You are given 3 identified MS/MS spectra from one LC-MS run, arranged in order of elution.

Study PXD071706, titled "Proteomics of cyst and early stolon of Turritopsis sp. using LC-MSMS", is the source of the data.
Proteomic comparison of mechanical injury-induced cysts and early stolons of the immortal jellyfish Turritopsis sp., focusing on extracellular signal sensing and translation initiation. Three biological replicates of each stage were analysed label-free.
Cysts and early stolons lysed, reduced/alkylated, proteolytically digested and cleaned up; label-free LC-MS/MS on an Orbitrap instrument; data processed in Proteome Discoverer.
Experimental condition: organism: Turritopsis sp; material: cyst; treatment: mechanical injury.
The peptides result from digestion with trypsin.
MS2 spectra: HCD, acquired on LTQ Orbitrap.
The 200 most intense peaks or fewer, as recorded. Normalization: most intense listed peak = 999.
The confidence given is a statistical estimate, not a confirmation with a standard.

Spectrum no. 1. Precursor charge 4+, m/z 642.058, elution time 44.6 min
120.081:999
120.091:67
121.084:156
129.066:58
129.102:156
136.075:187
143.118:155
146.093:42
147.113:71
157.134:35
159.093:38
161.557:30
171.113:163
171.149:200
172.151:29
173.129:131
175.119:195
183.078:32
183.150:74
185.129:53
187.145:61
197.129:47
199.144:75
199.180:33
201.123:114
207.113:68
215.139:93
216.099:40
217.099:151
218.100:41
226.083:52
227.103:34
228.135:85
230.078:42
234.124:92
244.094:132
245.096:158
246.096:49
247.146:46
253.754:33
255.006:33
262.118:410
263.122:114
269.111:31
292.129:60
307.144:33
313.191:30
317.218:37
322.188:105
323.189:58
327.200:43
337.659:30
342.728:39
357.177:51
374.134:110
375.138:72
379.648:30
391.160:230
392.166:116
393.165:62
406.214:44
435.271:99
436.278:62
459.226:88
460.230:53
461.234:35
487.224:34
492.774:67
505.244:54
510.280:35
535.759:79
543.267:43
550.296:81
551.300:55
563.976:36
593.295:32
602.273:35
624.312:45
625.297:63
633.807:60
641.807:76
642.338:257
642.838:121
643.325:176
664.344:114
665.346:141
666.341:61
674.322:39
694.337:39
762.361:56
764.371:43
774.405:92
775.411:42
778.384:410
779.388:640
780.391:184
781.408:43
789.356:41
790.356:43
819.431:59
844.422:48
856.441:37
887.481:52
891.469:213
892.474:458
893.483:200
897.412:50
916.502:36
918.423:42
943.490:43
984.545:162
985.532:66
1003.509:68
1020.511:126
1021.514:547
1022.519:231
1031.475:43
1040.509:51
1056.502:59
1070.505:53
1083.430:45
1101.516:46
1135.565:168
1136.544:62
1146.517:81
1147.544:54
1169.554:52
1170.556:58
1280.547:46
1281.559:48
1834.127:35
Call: VVQC[Carbamidomethyl]PIFHVNADDPEAVMHVC[Carbamidomethyl]K - 90%
Monoisotopic mass: 2564.1974 Da
Share of listed intensity explained: 17%
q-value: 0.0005
Interpreted peaks: 120.081 (F immonium); 171.149 (a2); 121.084 (F immonium M+1); 129.102 (y1-H2O); 535.759 (y9(2+)); 199.144 (b2); 147.113 (y1); 1070.505 (y9); 844.422 (b7); 624.312 (b11-H2O(2+)); 406.214 (y3); 543.267 (y4); 327.200 (b3); 1031.475 (y18-NH3(2+)); 674.322 (y5); 487.224 (b4); 307.144 (y2); 337.659 (y5(2+)); 172.151 (a2 M+1)

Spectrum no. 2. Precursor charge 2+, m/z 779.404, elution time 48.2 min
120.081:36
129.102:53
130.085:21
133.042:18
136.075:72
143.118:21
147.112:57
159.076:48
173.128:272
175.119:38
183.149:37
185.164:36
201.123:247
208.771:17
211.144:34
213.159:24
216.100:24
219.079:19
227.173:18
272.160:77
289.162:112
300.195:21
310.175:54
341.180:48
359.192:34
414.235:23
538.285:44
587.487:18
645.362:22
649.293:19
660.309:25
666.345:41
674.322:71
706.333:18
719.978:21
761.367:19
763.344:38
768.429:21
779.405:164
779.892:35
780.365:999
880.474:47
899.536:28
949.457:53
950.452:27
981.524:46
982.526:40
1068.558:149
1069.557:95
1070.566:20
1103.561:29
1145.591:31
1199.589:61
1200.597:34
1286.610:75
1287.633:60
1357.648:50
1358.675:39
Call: SLASMSTTLQEVYK - 90%
Monoisotopic mass: 1556.7756 Da
Share of listed intensity explained: 44%
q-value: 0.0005
Interpreted peaks: 173.128 (a2); 201.123 (b2); 1068.558 (y9); 1069.557 (y9 M+1); 272.160 (b3); 1286.610 (y11); 136.075 (Y immonium); 1199.589 (y10); 147.112 (y1); 310.175 (y2); 129.102 (y1-H2O); 1357.648 (y12); 341.180 (b4-H2O); 159.076 (int AS); 880.474 (y7); 981.524 (y8); 538.285 (y4); 666.345 (y5); 982.526 (y8 M+1); 359.192 (b4); 1200.597 (y10 M+1); 660.309 (b7-H2O); 130.085 (y1-NH3); 1070.566 (y9 M+2); 219.079 (int SM)

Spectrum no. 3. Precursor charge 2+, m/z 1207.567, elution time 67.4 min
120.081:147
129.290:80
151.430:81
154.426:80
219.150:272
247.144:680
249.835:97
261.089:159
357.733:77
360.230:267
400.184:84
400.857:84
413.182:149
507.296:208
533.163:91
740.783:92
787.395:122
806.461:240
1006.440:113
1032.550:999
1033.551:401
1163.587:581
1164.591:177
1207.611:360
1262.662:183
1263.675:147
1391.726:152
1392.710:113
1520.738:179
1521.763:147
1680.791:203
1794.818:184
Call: VFIMENC[Carbamidomethyl]EEVMPEWLNFVK - 99%
Monoisotopic mass: 2413.1156 Da
Share of listed intensity explained: 78%
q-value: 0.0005
Interpreted peaks: 1032.550 (y8); 247.144 (b2); 1163.587 (y9); 1033.551 (y8 M+1); 219.150 (a2); 360.230 (b3); 806.461 (y6); 507.296 (y4); 1680.791 (y13); 1794.818 (y14); 1262.662 (y10); 1520.738 (y12); 1164.591 (y9 M+1); 261.089 (int ME); 1391.726 (y11); 413.182 (int PEW); 1263.675 (y10 M+1); 120.081 (F immonium); 533.163 (int ENC[Carbamidomethyl]E)